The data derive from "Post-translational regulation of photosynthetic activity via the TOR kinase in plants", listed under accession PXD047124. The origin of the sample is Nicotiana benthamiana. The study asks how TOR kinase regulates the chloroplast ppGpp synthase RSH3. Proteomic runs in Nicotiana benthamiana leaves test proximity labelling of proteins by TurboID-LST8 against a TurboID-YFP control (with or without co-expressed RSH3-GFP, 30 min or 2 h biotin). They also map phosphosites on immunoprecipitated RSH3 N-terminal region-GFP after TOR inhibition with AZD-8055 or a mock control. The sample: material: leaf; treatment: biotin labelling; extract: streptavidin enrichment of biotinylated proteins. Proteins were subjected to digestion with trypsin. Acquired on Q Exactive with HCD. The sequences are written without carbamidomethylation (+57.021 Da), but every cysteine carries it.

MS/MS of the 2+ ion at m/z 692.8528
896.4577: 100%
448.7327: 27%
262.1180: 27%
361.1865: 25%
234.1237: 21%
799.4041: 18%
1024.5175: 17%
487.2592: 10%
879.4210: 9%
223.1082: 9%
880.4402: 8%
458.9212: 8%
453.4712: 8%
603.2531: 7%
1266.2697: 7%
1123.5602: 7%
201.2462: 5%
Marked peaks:
487.2592: y4+
799.4041: y7+
896.4577: y8+
448.7327: y8++
1024.5175: y9+
262.1180: b2+
361.1865: b3+
234.1237: a2+
Suggested sequence: NFVQPPSQPNSR(+14.02), less likely, 35% / none of these, more likely than not, 65%
Measured neutral mass: 1383.691 Da